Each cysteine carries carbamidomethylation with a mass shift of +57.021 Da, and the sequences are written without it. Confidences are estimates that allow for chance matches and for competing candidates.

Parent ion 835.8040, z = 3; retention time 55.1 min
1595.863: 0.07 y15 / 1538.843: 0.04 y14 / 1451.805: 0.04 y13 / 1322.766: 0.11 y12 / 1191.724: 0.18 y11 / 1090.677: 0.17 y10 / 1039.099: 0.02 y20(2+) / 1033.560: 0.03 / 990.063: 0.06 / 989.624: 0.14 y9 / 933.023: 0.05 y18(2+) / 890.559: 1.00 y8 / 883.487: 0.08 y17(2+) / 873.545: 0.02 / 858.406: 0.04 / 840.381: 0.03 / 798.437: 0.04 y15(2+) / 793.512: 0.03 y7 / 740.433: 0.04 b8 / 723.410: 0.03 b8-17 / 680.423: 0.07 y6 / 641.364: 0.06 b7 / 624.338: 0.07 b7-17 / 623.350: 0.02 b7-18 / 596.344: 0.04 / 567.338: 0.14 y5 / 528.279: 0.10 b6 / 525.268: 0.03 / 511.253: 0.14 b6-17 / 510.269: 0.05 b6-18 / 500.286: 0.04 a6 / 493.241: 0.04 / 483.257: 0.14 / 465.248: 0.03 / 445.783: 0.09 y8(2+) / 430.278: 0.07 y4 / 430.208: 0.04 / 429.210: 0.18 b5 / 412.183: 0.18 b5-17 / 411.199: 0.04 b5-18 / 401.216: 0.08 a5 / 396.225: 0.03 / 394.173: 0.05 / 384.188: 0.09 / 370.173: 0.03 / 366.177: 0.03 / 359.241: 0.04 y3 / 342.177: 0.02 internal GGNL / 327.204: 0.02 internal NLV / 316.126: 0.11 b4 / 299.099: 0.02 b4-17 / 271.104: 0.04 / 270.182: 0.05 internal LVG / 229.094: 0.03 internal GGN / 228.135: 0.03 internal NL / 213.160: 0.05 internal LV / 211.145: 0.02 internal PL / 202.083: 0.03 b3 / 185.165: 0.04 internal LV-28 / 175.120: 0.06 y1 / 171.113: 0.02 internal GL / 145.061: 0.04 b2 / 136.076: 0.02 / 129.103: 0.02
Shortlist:
  SGGNLVLVGLGSEMTTVPLLHAAIR, probability 99%
Calculated mass: 2504.3785 Da
Intensity explained: 83%
Bonds covered: 21 of 24

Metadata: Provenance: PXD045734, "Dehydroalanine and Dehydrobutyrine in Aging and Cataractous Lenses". This sample is of Homo sapiens origin. Conditions of this sample: material: lens fiber cells; extract: urea-insoluble fraction; lens region: outer nucleus. Digestion of the proteins employed trypsin. Fragmentation was carried out by HCD, with Q Exactive as the instrument.